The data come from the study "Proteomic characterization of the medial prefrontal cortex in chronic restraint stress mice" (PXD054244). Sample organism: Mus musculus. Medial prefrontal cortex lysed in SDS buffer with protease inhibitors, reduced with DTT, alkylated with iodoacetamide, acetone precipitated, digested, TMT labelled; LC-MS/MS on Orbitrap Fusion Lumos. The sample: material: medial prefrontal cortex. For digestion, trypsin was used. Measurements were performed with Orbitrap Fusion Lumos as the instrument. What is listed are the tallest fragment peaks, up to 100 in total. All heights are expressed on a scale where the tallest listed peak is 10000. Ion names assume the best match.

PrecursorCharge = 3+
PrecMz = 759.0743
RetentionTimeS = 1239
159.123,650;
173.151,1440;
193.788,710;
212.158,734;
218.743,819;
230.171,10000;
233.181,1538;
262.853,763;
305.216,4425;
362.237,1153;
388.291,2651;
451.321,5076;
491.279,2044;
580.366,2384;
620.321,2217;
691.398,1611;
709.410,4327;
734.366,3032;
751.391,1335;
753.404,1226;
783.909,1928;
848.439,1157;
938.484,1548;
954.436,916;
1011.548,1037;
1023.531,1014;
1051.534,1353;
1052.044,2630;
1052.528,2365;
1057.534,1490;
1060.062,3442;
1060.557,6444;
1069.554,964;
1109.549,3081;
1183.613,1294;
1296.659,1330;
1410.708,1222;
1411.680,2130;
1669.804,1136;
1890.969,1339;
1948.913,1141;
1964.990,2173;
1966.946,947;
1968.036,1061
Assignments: 451.321 -> y1, 580.366 -> y2, 709.410 -> y3, 938.484 -> y5, 1052.528 -> y6, 1109.549 -> y7, 362.237 -> b1, 491.279 -> b2, 620.321 -> b3, 734.366 -> b4, 783.909 -> b9++, 848.439 -> b10++, 691.398 -> y3-H2O, 753.404 -> parent-NH3+++, 305.216 -> whole tag
Potential peptides:
#1 [+304.2071]-GEENK[+304.2071]GNNDEEK[+304.2071], probability 99%
Calculated monoisotopic mass: 2274.1910 Da | Error: +4.4 ppm | Matched intensity: 41% | Bonds covered: 10 of 11 | Protein match: Inositol 1,4,5-trisphosphate receptor 1 (Itpr1, A0A1D5RLA1) | Position in protein: 71-82 | Precursor neutral mass: 2274.201 Da